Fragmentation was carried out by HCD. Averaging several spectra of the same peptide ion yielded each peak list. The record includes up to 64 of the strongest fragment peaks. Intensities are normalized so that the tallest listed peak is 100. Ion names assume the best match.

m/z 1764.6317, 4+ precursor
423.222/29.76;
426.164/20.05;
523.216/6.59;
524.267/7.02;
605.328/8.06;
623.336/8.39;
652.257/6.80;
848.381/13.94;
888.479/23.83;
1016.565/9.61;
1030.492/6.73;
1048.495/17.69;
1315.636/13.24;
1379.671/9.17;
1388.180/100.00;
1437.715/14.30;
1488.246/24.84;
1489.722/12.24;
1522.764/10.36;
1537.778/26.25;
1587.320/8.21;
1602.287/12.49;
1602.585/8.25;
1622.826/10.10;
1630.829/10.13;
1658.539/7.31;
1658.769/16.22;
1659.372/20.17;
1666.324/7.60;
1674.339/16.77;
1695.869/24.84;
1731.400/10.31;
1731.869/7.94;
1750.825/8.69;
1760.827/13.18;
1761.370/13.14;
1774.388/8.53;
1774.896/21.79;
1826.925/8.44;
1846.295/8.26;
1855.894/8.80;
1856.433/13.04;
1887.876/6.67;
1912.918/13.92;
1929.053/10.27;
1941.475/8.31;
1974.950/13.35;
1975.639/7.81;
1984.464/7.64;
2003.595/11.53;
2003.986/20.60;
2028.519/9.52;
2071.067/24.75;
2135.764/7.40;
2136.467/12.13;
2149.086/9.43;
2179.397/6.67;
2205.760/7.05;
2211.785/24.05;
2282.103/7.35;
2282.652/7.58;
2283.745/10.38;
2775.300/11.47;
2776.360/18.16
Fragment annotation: y8 = 888.479, y9 +K = 1016.565, y11(3+) +NH = 423.222, y25 = 2775.300, y25(2+) = 1388.180, y26(2+) +V = 1437.715, y27(2+) +T = 1488.246, y28(2+) +V = 1537.778, y29(2+) +V = 1587.320, y30(2+) +S = 1630.829, y31(2+) +S = 1674.339, y33(2+) +SL = 1774.388, y34(2+) +Y = 1855.894, y37(2+) +SGL = 1984.464, b3 +DYF = 426.164, b4 +P = 523.216, b5 +E = 652.257, b7 +PV = 848.381, b9 +TV = 1048.495, y14-18 = 1622.826, y25-17(2+) = 1379.671, b9-18 = 1030.492, internal-PEPVT = 524.267, internal-PEPVTV = 623.336, y33(2+)+i = 1774.896
Sequences that fit: {"DYFPEPVTVSWNSGALTSGVHTFPAVLQSSGLYSLSSVVTVPSSSLGTQTYIC[Carbamidomethyl]NVNHKPSNTKVDK": "90%"}
Modified residues: carbamidomethylation on C53
Theoretical neutral mass: 7054.4975 Da
Matched intensity: 48%
Bond coverage: 18 of 65
Order taken from the database: D1-F3, P6-V7, T8-V9, S10-S29, S30-L32, S34-L35, P42-V55, N56-H57, P59-K66